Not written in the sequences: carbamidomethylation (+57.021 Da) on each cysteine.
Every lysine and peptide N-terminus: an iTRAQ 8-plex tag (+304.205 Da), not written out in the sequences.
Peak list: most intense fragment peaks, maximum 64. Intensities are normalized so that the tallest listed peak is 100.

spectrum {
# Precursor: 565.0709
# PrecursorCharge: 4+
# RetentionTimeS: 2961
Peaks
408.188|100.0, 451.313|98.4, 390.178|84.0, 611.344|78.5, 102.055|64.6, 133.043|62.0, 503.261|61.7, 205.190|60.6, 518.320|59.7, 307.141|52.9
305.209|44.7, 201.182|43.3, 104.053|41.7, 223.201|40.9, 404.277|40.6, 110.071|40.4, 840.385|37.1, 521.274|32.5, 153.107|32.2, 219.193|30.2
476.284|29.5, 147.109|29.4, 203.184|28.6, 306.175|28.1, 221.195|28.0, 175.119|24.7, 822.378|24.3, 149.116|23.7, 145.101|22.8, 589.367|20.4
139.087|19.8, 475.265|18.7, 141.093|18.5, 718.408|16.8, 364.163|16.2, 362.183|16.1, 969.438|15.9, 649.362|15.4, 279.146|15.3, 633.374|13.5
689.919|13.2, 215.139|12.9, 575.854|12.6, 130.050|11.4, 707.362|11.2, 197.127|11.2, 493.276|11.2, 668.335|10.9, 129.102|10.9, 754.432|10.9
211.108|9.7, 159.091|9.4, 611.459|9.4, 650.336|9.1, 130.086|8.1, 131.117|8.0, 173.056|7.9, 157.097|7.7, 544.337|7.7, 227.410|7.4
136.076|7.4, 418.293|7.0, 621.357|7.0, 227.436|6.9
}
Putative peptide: VNMTELDKEISTLR [99%]
Modifications: only the fixed ones; Formula: C83[13C]14H169N25[15N]2O31S; Theoretical neutral mass: 2256.2609 Da; Explained intensity: 21%; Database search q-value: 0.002; Residues whose order the peaks leave open: S11-L13
Peak annotations: [(102.06, "immonium E"), (518.32, "b2"), (104.05, "immonium M"), (404.28, "b1"), (476.28, "y4"), (175.12, "y1"), (589.37, "y5"), (718.41, "y6"), (649.36, "b3"), (633.37, "y8^2+"), (689.92, "y9^2+"), (575.85, "y7^2+"), (754.43, "y10^2+")]

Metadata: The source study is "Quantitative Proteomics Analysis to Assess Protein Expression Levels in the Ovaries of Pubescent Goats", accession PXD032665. Organism: Capra hircus. Recorded for this sample: strain: Anhui white goat; material: ovary; itraq mix: prepubertal and pubertal ovaries. Proteins were digested with trypsin. Instrument for these spectra: Q Exactive HF.